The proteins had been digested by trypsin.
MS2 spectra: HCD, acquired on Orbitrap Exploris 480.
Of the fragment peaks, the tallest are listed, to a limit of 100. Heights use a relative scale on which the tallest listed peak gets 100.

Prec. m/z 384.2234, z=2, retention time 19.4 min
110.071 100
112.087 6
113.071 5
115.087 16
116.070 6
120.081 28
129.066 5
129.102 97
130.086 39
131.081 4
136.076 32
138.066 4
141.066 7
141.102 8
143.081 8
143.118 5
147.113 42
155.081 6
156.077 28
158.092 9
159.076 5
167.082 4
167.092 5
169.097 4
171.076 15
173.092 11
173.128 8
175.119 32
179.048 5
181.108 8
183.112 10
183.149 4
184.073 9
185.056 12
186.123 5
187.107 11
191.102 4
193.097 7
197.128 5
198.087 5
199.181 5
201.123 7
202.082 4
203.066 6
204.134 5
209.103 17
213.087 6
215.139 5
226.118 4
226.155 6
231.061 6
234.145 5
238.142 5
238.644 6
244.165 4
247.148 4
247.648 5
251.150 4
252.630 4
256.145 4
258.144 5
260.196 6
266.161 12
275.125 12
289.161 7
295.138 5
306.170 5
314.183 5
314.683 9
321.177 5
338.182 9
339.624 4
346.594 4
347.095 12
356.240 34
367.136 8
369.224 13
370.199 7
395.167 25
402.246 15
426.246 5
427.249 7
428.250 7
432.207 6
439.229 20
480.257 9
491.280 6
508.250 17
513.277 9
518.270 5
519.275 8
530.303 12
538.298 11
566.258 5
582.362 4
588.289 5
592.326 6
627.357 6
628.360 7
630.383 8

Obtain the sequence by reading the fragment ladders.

Precursor m/z = 384.2234, charge = 2+, neutral mass = 766.432 Da.

The y series is read from the C-terminus and starts from water plus a proton (19.018):
y1 147.113: +128.095 = K
y2 260.196: +113.083 = L/I
y(n) 630.383: +370.187 = a gap that this step does not resolve
From: last y ion; to: whole peptide (MH+); difference: 137.06 = H

In the b series, reading runs from the N-terminus and begins at a proton (1.007):
b2 209.103: +208.096 = a gap consistent with A + H
b(n) 395.167: +186.064 = a gap consistent with W, or A + D, or E + G
b(n) 508.250: +113.083 = L/I
Final b -> MH+ less water: 241.18 = a gap consistent with K + L/I

The complement of y 630.383 lies 71.04 from b 209.103: A

These steps get as far as HA[186.064]LLK, leaving the gaps open. Leu and Ile weigh the same, so both are written L.

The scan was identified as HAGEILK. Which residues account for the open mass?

- GE: calculated 186.064, observed 186.064
Total: 766.434 Da calculated, 766.432 Da from the precursor.

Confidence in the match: very likely, 95%
Fragment assignments:
147.113  y1
260.196  y2
630.383  y6
209.103  b2
395.167  b4
198.087  b4^2
508.250  b5
129.102  y1-H2O
130.086  y1-NH3
181.108  a2
480.257  a5
110.071  Imm-H